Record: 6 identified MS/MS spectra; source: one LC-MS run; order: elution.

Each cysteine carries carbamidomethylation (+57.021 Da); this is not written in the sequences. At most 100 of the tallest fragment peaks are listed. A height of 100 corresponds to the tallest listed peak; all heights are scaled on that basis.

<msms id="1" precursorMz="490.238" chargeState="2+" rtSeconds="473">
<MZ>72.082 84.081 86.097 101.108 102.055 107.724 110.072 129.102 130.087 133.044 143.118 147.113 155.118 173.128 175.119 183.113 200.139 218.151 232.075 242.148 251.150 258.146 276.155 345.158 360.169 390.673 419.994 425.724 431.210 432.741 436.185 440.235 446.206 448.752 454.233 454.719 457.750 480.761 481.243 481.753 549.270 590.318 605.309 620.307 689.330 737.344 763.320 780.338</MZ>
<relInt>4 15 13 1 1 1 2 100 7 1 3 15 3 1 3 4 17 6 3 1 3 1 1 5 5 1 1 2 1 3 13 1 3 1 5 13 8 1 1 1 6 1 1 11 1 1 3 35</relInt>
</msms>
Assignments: 147.113 y1 +K | 276.155 y2 +E | 436.185 y3 +C | 549.270 y4 +I | 620.307 y5 +A | 780.338 y6 +C | 390.673 y6++ | 454.719 y7++ +K | 200.139 b2 +AK | 360.169 b3 +C | 431.210 b4 +A | 129.102 y1-H2O | 130.087 y1-NH3 | 258.146 y2-H2O | 446.206 y7-NH3++ | 183.113 b2-NH3 | 232.075 CA internal | 345.158 CAI internal | 84.081 Imm-K-NH3 | 86.097 Imm-L/I | 101.108 Imm-K | 102.055 Imm-E | 133.044 Imm-C(cam)
Candidate: AKCAICEK, 99%
Explained intensity: 82% | Backbone bonds with an ion: 7 of 7

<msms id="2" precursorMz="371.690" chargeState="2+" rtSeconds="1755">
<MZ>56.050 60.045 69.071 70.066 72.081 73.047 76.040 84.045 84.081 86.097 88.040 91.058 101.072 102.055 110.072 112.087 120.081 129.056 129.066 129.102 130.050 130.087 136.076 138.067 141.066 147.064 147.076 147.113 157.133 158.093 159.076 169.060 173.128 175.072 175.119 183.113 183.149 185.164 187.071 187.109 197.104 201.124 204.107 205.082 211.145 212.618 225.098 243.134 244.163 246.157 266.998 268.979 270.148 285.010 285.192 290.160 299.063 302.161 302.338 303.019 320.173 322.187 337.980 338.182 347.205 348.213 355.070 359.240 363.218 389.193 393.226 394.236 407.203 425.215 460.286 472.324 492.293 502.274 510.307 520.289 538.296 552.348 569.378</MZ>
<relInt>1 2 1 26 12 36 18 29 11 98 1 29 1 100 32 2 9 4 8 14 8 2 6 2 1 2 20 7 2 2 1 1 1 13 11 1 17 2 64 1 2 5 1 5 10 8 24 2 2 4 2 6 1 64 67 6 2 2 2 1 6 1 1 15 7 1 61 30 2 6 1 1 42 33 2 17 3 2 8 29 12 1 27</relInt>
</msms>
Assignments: 76.040 y1 +G | 205.082 y2 +E | 225.098 b2 +HS | 338.182 b3 +I | 425.215 b4 +S | 538.296 b5 +I | 187.071 y2-H2O | 320.173 b3-H2O | 407.203 b4-H2O | 204.107 b4-H2O++ | 520.289 b5-H2O | 197.104 a2 | 510.307 a5 | 60.045 Imm-S | 84.045 Imm-E-H2O | 86.097 Imm-L/I | 102.055 Imm-E | 110.072 Imm-H
Candidate: HSISIEG, 95%
Explained intensity: 46% | Backbone bonds with an ion: 5 of 6

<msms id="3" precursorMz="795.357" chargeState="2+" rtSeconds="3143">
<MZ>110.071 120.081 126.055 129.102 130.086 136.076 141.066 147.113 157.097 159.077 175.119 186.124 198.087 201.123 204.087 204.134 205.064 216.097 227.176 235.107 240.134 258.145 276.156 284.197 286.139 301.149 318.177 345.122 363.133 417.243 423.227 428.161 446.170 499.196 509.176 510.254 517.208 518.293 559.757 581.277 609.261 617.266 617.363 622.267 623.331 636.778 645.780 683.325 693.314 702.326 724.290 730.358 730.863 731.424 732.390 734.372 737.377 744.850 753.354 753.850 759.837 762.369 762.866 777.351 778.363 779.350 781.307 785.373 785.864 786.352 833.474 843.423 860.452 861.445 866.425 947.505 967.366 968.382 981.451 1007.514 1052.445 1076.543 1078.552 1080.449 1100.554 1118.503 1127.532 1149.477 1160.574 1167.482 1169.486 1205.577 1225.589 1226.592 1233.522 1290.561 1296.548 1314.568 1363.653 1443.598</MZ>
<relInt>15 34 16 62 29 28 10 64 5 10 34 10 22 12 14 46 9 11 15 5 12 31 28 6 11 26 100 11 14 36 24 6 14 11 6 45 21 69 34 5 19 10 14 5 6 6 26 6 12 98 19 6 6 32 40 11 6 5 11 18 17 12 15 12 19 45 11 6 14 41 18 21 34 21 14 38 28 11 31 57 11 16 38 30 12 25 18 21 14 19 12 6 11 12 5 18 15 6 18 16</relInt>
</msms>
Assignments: 147.113 y1 +K | 276.156 y2 +E | 423.227 y3 +F | 510.254 y4 +S | 623.331 y5 +I | 737.377 y6 +N | 866.425 y7 +E | 981.451 y8 +D | 1118.503 y9 +H | 559.757 y9++ | 1233.522 y10 +D | 617.266 y10++ | 1290.561 y11 +G | 645.780 y11++ | 702.326 y12++ +L | 759.837 y13++ +D | 609.261 b6 | 724.290 b7 +D | 967.366 b9 +EN | 1080.449 b10 +I | 1167.482 b11 +S | 1314.568 b12 +F | 1443.598 b13 +E | 129.102 y1-H2O | 130.086 y1-NH3 | 258.145 y2-H2O | 636.778 y11-H2O++ | 693.314 y12-H2O++ | 1149.477 b11-H2O | 1296.548 b12-H2O | 159.077 a2 | 786.352 precursor-H2O++ | 286.139 DLG internal | 110.071 Imm-H | 120.081 Imm-F
Candidate: ADLGDHDENISFEK, 99%
Explained intensity: 42% | Backbone bonds with an ion: 13 of 13

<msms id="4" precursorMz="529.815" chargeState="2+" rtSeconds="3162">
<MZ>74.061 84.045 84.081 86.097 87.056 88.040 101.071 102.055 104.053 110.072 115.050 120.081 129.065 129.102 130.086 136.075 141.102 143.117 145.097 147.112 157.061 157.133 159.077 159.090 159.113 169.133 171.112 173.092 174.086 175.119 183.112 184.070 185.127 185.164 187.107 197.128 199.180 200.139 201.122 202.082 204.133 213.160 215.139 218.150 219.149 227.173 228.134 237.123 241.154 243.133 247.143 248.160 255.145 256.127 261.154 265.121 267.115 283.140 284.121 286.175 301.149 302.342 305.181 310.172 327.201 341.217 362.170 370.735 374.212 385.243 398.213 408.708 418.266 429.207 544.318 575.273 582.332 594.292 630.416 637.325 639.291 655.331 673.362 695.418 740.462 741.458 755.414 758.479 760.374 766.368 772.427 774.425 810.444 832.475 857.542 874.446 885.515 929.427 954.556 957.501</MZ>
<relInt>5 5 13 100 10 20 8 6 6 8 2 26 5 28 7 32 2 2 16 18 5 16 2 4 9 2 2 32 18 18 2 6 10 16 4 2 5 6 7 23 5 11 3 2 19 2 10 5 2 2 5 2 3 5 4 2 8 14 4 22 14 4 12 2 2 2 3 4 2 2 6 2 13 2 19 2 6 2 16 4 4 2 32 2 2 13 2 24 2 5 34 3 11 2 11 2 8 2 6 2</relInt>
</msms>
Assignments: 147.112 y1 +K | 248.160 y2 +T | 305.181 y3 +G | 418.266 y4 +I | 630.416 y6 +VI | 758.479 y7 +Q | 857.542 y8 +V | 202.082 b2 +NS | 301.149 b3 +V | 429.207 b4 +Q | 129.102 y1-H2O | 130.086 y1-NH3 | 740.462 y7-H2O | 370.735 y7-H2O++ | 184.070 b2-H2O | 283.140 b3-H2O | 284.121 b3-NH3 | 87.056 a1 | 174.086 a2 | 327.201 VQV internal | 341.217 QVI internal | 385.243 IIGT internal | 74.061 Imm-T | 84.045 Imm-Q-NH3 | 84.081 Imm-K-NH3 | 86.097 Imm-L/I | 101.071 Imm-Q
Candidate: NSVQVIIGTK, 99%
Explained intensity: 40% | Backbone bonds with an ion: 7 of 9

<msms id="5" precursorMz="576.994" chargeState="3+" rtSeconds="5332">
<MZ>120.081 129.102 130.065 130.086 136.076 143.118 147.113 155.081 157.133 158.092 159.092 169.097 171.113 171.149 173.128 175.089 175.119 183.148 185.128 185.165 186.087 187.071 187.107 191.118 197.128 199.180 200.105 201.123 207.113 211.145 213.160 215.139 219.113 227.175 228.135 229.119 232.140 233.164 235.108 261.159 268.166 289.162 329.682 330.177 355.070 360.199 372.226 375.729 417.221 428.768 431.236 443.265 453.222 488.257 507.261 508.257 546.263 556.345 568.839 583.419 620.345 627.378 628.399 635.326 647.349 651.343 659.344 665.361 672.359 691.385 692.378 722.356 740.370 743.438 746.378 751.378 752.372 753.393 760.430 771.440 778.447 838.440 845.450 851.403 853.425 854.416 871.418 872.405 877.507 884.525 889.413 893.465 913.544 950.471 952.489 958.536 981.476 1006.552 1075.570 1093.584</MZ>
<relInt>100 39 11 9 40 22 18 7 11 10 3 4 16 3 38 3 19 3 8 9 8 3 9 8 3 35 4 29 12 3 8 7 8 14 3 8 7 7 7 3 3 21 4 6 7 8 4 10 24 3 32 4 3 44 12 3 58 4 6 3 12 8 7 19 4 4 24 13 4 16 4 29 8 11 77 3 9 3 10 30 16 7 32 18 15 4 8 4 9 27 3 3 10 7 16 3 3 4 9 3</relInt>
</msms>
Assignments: 175.119 y1 +R | 232.140 y2 +G | 360.199 y3 +Q | 431.236 y4 +A | 546.263 y5 +D | 659.344 y6 +I | 330.177 y6++ | 746.378 y7 +S | 845.450 y8 +V | 958.536 y9 +I | 329.682 b6++ | 771.440 b7 +L | 884.525 b8 +I | 158.092 y1-NH3 | 211.145 b2-NH3 | 268.166 GPL internal | 120.081 Imm-F
Candidate: VKEFGPLIVSIDAQGR, 99%
Explained intensity: 34% | Backbone bonds with an ion: 10 of 15

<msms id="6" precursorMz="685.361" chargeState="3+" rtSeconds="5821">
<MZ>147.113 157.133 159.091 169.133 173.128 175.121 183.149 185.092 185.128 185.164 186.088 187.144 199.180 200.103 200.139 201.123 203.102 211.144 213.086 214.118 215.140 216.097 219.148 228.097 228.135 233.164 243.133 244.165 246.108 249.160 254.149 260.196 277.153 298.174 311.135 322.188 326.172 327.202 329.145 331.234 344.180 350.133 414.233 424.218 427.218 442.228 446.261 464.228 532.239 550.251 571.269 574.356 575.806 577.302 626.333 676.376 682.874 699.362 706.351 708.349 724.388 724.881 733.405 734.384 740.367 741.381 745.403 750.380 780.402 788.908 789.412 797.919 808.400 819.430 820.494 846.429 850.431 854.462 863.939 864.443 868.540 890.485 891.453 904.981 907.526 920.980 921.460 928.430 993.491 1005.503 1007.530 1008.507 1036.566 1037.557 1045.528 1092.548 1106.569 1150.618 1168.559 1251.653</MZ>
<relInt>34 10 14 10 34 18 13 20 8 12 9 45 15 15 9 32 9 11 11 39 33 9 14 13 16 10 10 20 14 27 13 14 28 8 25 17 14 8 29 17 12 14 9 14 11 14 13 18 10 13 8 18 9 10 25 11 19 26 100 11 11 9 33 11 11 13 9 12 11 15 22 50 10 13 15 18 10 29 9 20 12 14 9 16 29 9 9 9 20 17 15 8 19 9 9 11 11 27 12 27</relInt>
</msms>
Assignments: 147.113 y1 +K | 260.196 y2 +L | 331.234 y3 +A | 446.261 y4 +D | 574.356 y5 +K | 820.494 y7 +FV | 907.526 y8 +S | 1036.566 y9 +E | 1150.618 y10 +N | 575.806 y10++ | 1251.653 y11 +T | 626.333 y11++ | 682.874 y12++ +L | 733.405 y13++ +T | 797.919 y14++ +E | 854.462 y15++ +L | 904.981 y16++ +T | 246.108 b3 +SGT | 724.388 y13-H2O++ | 724.881 y13-NH3++ | 788.908 y14-H2O++ | 789.412 y14-NH3++ | 228.097 b3-H2O | 329.145 b4-H2O | 442.228 b5-H2O | 571.269 b6-H2O | 326.172 TLE-H2O internal | 344.180 TLE internal | 414.233 VKDA internal
Candidate: SGTTLETLTNESFVKDALK, 99%
Explained intensity: 33% | Backbone bonds with an ion: 15 of 18

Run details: Digestion: trypsin.